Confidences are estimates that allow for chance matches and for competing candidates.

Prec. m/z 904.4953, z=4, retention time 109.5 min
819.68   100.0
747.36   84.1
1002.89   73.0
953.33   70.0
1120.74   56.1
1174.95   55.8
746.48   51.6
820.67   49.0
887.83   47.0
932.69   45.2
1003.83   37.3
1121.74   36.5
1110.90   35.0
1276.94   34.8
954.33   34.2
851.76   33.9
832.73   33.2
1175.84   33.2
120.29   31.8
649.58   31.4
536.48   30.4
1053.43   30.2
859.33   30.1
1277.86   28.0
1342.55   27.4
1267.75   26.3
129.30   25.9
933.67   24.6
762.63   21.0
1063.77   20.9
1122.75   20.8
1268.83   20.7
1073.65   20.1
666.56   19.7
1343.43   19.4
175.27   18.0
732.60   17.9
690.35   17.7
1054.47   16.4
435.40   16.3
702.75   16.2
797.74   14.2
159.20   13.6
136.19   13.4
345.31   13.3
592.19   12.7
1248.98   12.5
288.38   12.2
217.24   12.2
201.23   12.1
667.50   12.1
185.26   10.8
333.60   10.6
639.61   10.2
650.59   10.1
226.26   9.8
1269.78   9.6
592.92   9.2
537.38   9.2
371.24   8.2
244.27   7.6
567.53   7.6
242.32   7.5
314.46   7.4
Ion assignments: y1 +R (175.27), y2 +I (288.38), y3 +F (435.40), y4 +T (536.48), y5 +L (649.58), y6 +L (762.63), y7 +G (819.68), y8 +I (932.69), y9 +M (1063.77), y10 +G (1120.74), b6 (639.61), b13(2+) (690.35), b14(2+) +I (746.48), b16(2+) +PQ (859.33), b17(2+) +G (887.83), b17(3+) (592.19), b18(2+) +M (953.33), b19(2+) +V (1002.89), b20(2+) +T (1053.43), b20(3+) (702.75), b21(2+) +D (1110.90), b22(2+) +Q (1174.95), b23(3+) +F (832.73), b24(2+) +G (1276.94), b25(2+) +M (1342.55), b8 or b24(3+) (851.76), F immonium (120.29), y4 M+1 (537.38), y5 M+1 (650.59), y7 M+1 (820.67), y8 M+1 (933.67), y10 M+1 (1121.74)
Interpretation: KGIQVLPDGRVTNIPQGMVTDQFGMIGLLTFIR
ID confidence: confident
Modifications: none | Precursor mass error: +1.2 ppm | Explained intensity: 65% | Cleavages seen: 20 of 32 | Taxon: Mus musculus | Residues whose order the peaks leave open: K1-L6, P7-N13, P15-Q16

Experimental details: The sample under study is from Mus musculus. Sample details: strain: TX1072 female embryonic stem cell line or derived clone; material: embryonic stem cell nuclear extract; extract: anti-FLAG immunoprecipitation, on-bead digest. Digestion of the proteins employed trypsin. Instrument = Orbitrap Fusion; fragmentation = HCD. Low-resolution MS/MS; allow 0.5 m/z on fragment masses.